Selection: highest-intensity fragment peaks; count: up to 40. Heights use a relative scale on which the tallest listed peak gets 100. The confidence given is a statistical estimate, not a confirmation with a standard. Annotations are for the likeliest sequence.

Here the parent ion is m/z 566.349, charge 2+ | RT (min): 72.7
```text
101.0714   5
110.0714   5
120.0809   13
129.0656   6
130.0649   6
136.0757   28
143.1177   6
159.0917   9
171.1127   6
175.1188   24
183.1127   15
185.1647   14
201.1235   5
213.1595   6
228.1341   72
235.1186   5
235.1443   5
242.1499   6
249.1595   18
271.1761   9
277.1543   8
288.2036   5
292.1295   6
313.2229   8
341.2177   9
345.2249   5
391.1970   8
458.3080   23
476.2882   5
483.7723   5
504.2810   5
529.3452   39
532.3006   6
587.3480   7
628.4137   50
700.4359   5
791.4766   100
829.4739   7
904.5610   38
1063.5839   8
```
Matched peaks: {"791.4766": "y7", "228.1341": "b3", "628.4137": "y6", "529.3452": "y5", "904.5610": "y8", "136.0757": "immonium Y", "175.1188": "y1", "458.3080": "y4", "249.1595": "internal IY-28", "185.1647": "internal VI-28", "341.2177": "b4", "271.1761": "y2-17", "313.2229": "a4", "277.1543": "internal IY", "391.1970": "internal YVAG", "213.1595": "internal VI", "129.0656": "b2", "143.1177": "internal AV-28", "242.1499": "internal AGL", "171.1127": "internal AV", "101.0714": "a2", "504.2810": "b5", "476.2882": "a5", "288.2036": "y2"}
Assignment: GAVIYVAGLLR
Assignment confidence: 0.99
Monoisotopic mass: 1130.6812 Da
Bond coverage: 8 of 10
Protein: Nuclear RNA export factor 2 (nxf2, Q9VV73)
Protein positions: 694-704
Species: Drosophila melanogaster
Observed mass: 1130.683 Da

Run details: Origin (species): Drosophila melanogaster. The peptides result from digestion with trypsin. Instrument: Q Exactive (fragmentation by HCD).